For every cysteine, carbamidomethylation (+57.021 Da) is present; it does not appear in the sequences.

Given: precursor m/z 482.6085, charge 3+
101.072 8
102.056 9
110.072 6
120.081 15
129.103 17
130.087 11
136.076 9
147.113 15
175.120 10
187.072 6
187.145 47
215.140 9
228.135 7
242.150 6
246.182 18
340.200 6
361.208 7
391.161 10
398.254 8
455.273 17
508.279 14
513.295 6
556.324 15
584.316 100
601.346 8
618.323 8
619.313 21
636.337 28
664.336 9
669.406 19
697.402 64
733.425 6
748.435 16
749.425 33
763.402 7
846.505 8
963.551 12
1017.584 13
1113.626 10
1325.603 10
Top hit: RAGIGELIQFDVK, probability 99%
Mods: none
Monoisotopic mass: 1444.8038 Da
Precursor mass error: -0.1 ppm
Matched intensity: 71%
Bonds covered: 9 of 12
Protein match: Ribosomal RNA large subunit methyltransferase K/L (rlmKL, A0A7H8UIZ8)
Location: 277-289
Peak identities: 147.113 [y1]; 246.182 [y2]; 361.208 [y3]; 508.279 [y4]; 636.337 [y5]; 749.425 [y6]; 398.254 [b4]; 455.273 [b5]; 584.316 [b6]; 697.402 [b7]; 129.103 [y1-H2O]; 130.087 [y1-NH3]; 618.323 [y5-H2O]; 619.313 [y5-NH3]; 340.200 [b7-H2O²⁺]; 556.324 [a6]; 669.406 [a7]; 187.072 [GE internal]; 228.135 [GIG internal]; 242.150 [IQ internal]; 391.161 [QFD internal]; 101.072 [Q immonium]; 102.056 [E immonium]; 120.081 [F immonium]

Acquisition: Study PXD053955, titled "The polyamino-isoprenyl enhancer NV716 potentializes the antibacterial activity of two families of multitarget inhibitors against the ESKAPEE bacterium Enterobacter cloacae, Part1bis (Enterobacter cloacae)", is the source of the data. The sample was prepared from Enterobacter cloacae. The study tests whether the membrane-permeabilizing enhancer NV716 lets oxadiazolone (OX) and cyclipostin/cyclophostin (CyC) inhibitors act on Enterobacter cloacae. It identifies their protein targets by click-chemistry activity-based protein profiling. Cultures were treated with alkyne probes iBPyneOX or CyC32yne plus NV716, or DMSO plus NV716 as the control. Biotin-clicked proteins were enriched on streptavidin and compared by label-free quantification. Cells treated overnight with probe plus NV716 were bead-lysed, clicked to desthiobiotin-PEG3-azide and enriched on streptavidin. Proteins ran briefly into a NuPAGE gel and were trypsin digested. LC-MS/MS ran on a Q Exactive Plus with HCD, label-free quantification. The sample: strain: ATCC 23355; material: cell lysate; extract: streptavidin enrichment of click-labelled proteins. The proteins underwent trypsin digestion. Recorded on Q Exactive Plus. These are deconvoluted peaks, so an ion of higher charge, the precursor included, can appear at its 1+ m/z.